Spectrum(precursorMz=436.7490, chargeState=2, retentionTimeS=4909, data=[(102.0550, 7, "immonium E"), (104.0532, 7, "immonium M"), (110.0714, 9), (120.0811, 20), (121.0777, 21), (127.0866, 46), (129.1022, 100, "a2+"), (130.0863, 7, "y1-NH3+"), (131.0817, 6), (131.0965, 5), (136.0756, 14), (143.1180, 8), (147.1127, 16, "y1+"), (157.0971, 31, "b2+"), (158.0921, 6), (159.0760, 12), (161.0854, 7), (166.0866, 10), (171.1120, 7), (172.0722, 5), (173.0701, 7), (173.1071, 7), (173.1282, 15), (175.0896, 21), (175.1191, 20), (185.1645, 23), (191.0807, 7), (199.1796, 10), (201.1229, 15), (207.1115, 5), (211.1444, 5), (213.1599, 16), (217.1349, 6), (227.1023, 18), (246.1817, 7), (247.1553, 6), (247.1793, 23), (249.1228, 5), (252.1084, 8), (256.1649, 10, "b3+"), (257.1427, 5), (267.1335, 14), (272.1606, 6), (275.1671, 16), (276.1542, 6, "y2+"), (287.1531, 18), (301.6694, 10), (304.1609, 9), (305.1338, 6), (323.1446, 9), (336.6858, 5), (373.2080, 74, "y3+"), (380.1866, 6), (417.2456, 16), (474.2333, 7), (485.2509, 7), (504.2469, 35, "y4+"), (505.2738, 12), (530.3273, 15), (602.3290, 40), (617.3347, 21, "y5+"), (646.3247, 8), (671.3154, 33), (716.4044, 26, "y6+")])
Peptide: GVVIMPEK
Reliability: 99%
Competing matches: none
Modified residues: none; Precursor error: -0.3 ppm; Intensity explained: 35%; Backbone bonds with an ion: 6 of 7; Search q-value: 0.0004

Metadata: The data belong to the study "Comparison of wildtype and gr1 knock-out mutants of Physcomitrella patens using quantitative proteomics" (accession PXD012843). Organism: Physcomitrium patens. Conditions of this sample: material: protonema; treatment: high light; time: 1 h; mixed genotypes: wild type background (plastid roGFP2 sensor line) and gr1 knockout. Proteolysis was carried out with trypsin. Precursors were fragmented using HCD; instrument: Q Exactive.